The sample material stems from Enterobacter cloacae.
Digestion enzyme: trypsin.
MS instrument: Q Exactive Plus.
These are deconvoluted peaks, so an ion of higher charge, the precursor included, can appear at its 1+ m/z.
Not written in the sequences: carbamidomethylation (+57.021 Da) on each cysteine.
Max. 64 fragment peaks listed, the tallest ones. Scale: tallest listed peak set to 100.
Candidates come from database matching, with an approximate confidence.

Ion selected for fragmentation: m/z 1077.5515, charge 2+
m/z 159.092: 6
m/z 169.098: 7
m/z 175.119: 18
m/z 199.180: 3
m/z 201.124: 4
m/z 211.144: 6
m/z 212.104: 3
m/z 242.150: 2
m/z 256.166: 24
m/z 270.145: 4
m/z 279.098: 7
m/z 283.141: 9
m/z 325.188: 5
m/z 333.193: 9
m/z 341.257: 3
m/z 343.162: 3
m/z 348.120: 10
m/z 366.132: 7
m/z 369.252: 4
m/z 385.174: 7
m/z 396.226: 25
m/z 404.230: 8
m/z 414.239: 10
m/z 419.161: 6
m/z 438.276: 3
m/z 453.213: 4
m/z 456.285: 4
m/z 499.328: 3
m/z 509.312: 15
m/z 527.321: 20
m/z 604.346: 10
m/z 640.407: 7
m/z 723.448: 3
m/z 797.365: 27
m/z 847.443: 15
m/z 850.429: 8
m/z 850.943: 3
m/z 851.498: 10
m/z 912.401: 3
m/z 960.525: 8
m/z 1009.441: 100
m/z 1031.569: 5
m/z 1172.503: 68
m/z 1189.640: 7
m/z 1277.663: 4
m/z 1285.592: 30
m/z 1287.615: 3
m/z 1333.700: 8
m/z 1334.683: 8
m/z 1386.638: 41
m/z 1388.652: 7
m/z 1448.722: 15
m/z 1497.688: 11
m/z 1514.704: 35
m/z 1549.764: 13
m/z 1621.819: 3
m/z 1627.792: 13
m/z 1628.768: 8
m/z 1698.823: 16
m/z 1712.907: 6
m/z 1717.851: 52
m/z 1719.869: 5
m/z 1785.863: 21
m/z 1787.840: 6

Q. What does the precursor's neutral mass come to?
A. Applying (m/z − 1.00728) × 2 yields 2153.088 Da.

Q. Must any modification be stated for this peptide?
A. Nope.

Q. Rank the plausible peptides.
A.
  AALISALQTLYPDCAIYDR, probability 99%

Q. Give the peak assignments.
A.
175.119	y1
201.124	internal IS
242.150	internal LQ
256.166	b3
279.098	internal YD
341.257	a4
369.252	b4
414.239	internal ALQT
438.276	b5-H2O
453.213	y3
456.285	b5
499.328	a6
509.312	b6-H2O
527.321	b6
640.407	b7
797.365	y6
851.498	b9-H2O
912.401	y7
1009.441	y8
1172.503	y9
1285.592	y10
1386.638	y11
1497.688	y12-NH3
1514.704	y12
1627.792	y13
1698.823	y14
1785.863	y15

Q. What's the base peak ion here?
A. m/z 1009.441 corresponds to y8, i.e. the last 8 residues (PDCAIYDR), charge 1+.

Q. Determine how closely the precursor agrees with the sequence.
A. Error in ppm: +2.7 (calculated m/z 1077.5486).

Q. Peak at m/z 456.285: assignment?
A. You are looking at b5 at m/z 456.285, which corresponds to the first 5 residues (AALIS), charge 1+.